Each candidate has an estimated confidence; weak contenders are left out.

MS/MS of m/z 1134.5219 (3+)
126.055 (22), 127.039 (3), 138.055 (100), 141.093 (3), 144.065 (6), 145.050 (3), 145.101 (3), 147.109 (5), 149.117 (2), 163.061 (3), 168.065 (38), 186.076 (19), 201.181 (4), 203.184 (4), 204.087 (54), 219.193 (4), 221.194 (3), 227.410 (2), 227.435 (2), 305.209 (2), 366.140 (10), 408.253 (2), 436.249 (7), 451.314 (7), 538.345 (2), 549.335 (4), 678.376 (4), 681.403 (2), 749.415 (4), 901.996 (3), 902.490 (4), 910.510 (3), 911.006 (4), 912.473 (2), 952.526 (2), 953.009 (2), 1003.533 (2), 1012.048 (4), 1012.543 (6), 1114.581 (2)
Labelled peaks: oxonium HexNAc fragment 138.055 | oxonium HexNAc fragment 144.065 | oxonium HexNAc-2H2O 168.065 | oxonium HexNAc-H2O 186.076 | oxonium HexNAc 204.087 | whole tag 305.209 | oxonium HexHexNAc 366.140 | a1 408.253 | b1 436.249 | y1 451.314 | b2 549.335 | b3 678.376 | y3 681.403 | b4 749.415 | Y0++ 910.510 | Y0++ isotope 911.006 | b5 912.473 | Y1++ 1012.048 | Y1++ isotope 1012.543
Rank 1: [iTRAQ8plex]-MLEAYN[Glycan:HexNAc3Hex6]LTEK[iTRAQ8plex] 90%
Modifications: an iTRAQ 8-plex tag on the N-terminus, an N-glycan of composition HexNAc3Hex6 on N6 and an iTRAQ 8-plex tag on K10; Elemental formula: C127[13C]14H233N21[15N]2O69S; Cleavages seen: 7 of 9; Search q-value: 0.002; Observed mass: 3400.544 Da

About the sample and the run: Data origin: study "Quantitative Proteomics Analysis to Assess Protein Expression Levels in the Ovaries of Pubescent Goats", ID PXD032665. The sample analysed here came from Capra hircus. Sample details: strain: Anhui white goat; material: ovary; itraq mix: prepubertal and pubertal ovaries. Cleavage enzyme: trypsin. MS/MS acquired on Q Exactive HF.